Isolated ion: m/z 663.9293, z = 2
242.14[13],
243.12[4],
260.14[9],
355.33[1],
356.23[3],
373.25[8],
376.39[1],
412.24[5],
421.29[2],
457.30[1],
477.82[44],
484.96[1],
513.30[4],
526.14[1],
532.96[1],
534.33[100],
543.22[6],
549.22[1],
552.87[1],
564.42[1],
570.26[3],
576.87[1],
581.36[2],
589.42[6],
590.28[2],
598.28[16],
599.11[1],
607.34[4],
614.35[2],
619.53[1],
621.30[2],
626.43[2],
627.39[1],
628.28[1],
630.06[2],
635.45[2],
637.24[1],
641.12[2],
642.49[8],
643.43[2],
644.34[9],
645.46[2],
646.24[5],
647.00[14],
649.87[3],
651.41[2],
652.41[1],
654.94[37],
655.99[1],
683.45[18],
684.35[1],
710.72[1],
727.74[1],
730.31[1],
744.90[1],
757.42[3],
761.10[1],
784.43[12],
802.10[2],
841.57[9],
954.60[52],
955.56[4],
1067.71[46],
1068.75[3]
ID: (+229.16)-LNLLTGLLQL (confident, 99%)
Mods: a TMT 6/10/11-plex tag on the N-terminus
Cleavages seen: 6 of 9
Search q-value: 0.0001
Order not shown by the fragments: L1-L3, Q9-L10
Explained peaks: 260.14 y2 | 373.25 y3 | 543.22 y5 | 644.34 y6 | 757.42 y7 | 570.26 b3 | 683.45 b4 | 784.43 b5 | 841.57 b6 | 954.60 b7 | 1067.71 b8 | 242.14 y2-H2O | 356.23 y3-NH3 | 626.43 y6-H2O | 654.94 precursor-H2O^2 | 645.46 y6 13C | 684.35 b4 13C | 955.56 b7 13C | 1068.75 b8 13C

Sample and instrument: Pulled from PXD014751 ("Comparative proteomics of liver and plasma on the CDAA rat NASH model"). The sample analysed here came from Rattus norvegicus. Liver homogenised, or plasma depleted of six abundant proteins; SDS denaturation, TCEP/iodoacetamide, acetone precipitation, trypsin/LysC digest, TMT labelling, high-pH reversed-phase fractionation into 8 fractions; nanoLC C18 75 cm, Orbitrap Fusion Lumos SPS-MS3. Recorded for this sample: strain: Han Wistar (RjHan:WI); time: 12 weeks on diet; diet: CDAA and CSAA animals mixed in one TMT plex. Protein digestion was performed with trypsin. For these measurements the instrument was Orbitrap Fusion Lumos and fragmentation was done by CID. Expect fragment mass errors of up to 0.5 m/z.